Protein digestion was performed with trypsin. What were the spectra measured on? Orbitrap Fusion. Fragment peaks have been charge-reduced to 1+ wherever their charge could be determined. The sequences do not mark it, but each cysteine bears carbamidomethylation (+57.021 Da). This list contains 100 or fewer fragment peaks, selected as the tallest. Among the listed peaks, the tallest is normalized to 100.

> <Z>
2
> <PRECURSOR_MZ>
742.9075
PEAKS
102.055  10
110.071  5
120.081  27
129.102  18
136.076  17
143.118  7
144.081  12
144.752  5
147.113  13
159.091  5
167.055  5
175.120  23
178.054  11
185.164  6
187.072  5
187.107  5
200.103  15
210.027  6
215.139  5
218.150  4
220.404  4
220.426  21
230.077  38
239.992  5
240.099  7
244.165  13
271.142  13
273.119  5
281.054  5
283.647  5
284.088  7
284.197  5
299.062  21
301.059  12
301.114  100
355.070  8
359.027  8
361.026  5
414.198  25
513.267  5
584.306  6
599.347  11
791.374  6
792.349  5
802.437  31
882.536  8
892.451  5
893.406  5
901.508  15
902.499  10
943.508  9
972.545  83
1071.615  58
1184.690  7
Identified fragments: 175.120 [y1], 802.437 [y7], 901.508 [y8], 972.545 [y9], 1071.615 [y10], 1184.690 [y11], 230.077 [b2], 301.114 [b3], 414.198 [b4], 513.267 [b5], 584.306 [b6], 284.088 [b3-NH3], 273.119 [a3], 187.072 [internal DA], 187.107 [internal VS], 284.197 [internal ALV], 102.055 [imm. E]
Leading candidate: NDALVAVSQGLLER
How sure: 99%
Modifications: none; Molecular formula: C63H109N19O22; Calculated monoisotopic mass: 1483.7995 Da; Error: +0.7 ppm; Bonds covered: 7 of 13; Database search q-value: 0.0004